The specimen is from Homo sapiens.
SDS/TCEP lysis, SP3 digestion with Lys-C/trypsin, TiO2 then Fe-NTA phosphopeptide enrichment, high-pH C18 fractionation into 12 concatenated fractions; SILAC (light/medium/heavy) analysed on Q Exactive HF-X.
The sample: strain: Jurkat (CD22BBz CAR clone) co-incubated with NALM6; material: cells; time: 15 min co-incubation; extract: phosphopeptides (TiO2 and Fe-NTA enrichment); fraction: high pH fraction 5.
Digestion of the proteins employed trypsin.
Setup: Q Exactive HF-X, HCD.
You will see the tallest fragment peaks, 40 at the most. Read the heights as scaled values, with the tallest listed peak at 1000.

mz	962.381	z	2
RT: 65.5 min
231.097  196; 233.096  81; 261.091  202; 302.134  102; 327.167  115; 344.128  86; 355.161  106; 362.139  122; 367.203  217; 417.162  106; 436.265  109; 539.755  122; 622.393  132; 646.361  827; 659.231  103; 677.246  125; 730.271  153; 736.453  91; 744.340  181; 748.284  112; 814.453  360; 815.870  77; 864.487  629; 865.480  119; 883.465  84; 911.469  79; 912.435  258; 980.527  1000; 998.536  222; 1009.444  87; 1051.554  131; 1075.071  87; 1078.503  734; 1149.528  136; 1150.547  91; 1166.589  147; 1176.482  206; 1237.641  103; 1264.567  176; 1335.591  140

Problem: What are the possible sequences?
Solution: METEADAPS(ph)PAPS(ph)LGER(+6)
Match confidence: secure

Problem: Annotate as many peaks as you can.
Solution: y3 = 367.203, y6 = 744.340, y8 = 912.435, y10 = 1176.482, b2 = 261.091, b3 = 362.139, b6 = 677.246, b7 = 748.284, y6-H3PO4 = 646.361, y8-H3PO4 = 814.453, y10-H3PO4 = 1078.503, y10-H3PO4 2+ = 539.755, y12-H3PO4 = 1264.567, b3-H2O = 344.128, b6-H2O = 659.231, b7-H2O = 730.271, a2 = 233.096, int(ET) = 231.097, int(TEA) = 302.134, int(ADAP) = 355.161, int(TEAD) = 417.162

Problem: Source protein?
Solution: Chromodomain-helicase-DNA-binding protein 3 (CHD3, Q12873), residues 1593 to 1609.